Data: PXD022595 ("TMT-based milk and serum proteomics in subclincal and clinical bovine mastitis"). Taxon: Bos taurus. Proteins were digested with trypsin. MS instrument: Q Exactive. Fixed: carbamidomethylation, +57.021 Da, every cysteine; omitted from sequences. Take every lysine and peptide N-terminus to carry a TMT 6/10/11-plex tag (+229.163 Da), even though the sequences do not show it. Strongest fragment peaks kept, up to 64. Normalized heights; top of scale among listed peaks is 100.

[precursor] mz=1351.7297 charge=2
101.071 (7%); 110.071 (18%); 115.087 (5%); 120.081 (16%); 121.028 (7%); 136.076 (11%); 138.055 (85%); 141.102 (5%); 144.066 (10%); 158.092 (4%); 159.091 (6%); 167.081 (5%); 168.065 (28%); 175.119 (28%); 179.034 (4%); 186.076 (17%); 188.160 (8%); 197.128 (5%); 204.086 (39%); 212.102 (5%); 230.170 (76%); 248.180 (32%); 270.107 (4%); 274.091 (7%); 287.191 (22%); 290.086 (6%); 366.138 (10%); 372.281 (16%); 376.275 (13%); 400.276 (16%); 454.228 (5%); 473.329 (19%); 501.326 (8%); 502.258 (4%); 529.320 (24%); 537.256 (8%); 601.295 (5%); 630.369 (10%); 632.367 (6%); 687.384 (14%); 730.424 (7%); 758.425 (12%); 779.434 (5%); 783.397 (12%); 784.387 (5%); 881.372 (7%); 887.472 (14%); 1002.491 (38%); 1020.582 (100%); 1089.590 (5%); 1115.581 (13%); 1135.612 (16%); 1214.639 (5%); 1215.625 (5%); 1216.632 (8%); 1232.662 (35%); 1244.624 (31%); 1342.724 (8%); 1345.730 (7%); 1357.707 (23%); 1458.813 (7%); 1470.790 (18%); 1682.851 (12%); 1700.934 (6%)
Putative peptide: GIETGAEDLEILPN(deam)GLAFISSGLR
ID confidence: 0.99
Other contenders: nothing close
Monoisotopic mass: 2701.4377 Da
Precursor mass error: +2.6 ppm
Bond coverage: 17 of 23
Protein: Paraoxonase (PON1, Q2KIW1)
Location: 47-70
Organism: Bos taurus
Neutral mass: 2701.445 Da
Order not shown by the fragments: G15-A17, I19-L23
Fragment annotation:
1020.58  y10
230.17  tag ion
1002.49  b8
1232.66  y12
1244.62  b10
175.12  y1
529.32  b3
1357.71  b11
287.19  b1
1470.79  b12
372.28  a2
120.08  immonium F
1135.61  y11
400.28  b2
887.47  b7
687.38  b5
1115.58  b9
1682.85  b14
758.43  b6
630.37  b4
1216.63  a10
1342.72  prec-18^2
501.33  a3
1458.81  y14
730.42  a6
1345.73  y13
1700.93  y16
632.37  y6
779.43  y7
1215.63  y12-17
601.30  int PN(deam)GLAF
1214.64  y12-18
454.23  int PN(deam)GLA
270.11  int PN(deam)G
502.26  y5-17
158.09  y1-17